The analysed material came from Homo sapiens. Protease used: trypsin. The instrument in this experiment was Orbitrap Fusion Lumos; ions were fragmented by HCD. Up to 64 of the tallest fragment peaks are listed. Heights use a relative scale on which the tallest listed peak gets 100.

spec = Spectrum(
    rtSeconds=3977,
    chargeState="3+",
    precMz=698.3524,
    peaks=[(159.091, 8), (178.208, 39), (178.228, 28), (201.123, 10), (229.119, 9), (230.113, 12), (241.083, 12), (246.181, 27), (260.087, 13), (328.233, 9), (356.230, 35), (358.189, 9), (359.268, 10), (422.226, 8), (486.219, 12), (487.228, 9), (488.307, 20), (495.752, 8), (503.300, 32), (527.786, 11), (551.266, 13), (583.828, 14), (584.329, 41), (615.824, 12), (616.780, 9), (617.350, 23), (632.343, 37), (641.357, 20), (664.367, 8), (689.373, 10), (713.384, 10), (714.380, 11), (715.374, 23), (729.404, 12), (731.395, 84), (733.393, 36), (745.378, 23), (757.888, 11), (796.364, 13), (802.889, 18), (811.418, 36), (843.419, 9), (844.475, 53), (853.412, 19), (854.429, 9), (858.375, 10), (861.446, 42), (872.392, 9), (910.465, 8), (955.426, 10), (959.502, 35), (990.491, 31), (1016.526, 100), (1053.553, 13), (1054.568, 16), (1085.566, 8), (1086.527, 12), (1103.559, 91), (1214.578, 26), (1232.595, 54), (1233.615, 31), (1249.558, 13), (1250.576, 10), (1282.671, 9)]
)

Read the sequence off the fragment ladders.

A precursor at m/z 698.3524 with charge 3+ means a neutral mass of 2092.035 Da.

The y series is read from the C-terminus and starts from water plus a proton (19.018):
y2 246.181: +227.163 = a gap that may be K + V (this step gives no order)
y3 359.268: +113.087 = L/I
y4 488.307: +129.039 = E
y5 617.350: +129.043 = E
y6 731.395: +114.045 = N
y7 844.475: +113.080 = L/I
y8 959.502: +115.027 = D
y9 1016.526: +57.024 = G
y10 1103.559: +87.033 = S
y11 1232.595: +129.036 = E
Whole peptide (MH+) minus the last y ion: 860.45 = unidentified residues

b ladder, read from the N-terminal end, beginning with a proton (1.007):
b? 356.230: +355.223 = unidentified residues
b? 503.300: +147.070 = F
b? 632.343: +129.043 = E
b? 733.393: +101.050 = T
b? 861.446: +128.053 = Q
b? 990.491: +129.045 = E
b? 1249.558: +259.067 = unidentified residues

Reading, N- to C-terminus: <gap 355.223>FETQESGDLNEEL<gap 227.163> (unresolved stretches are given as masses). Any L could be I.

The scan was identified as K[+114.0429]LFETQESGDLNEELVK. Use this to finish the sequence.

355.223 = K[+114.0429]L (calculated 355.222)
227.163 = VK (calculated 227.163)
Total: 2092.032 Da calculated, 2092.035 Da from the precursor.

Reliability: 99%
Annotation: {"246.181": "y2", "359.268": "y3", "488.307": "y4", "617.350": "y5", "731.395": "y6", "844.475": "y7", "959.502": "y8", "1016.526": "y9", "1103.559": "y10", "1232.595": "y11", "356.230": "b2", "503.300": "b3", "632.343": "b4", "733.393": "b5", "861.446": "b6", "990.491": "b7", "495.752": "b7++", "1249.558": "b10", "713.384": "y6-H2O", "714.380": "y6-NH3", "1085.566": "y10-H2O", "1086.527": "y10-NH3", "1214.578": "y11-H2O", "715.374": "b5-H2O", "358.189": "b5-H2O++", "422.226": "b6-H2O++", "487.228": "b7-NH3++", "616.780": "b10-NH3++", "328.233": "a2", "201.123": "internal DL-CO", "229.119": "internal DL", "230.113": "internal TQ", "260.087": "internal SGD", "486.219": "internal LNEE"}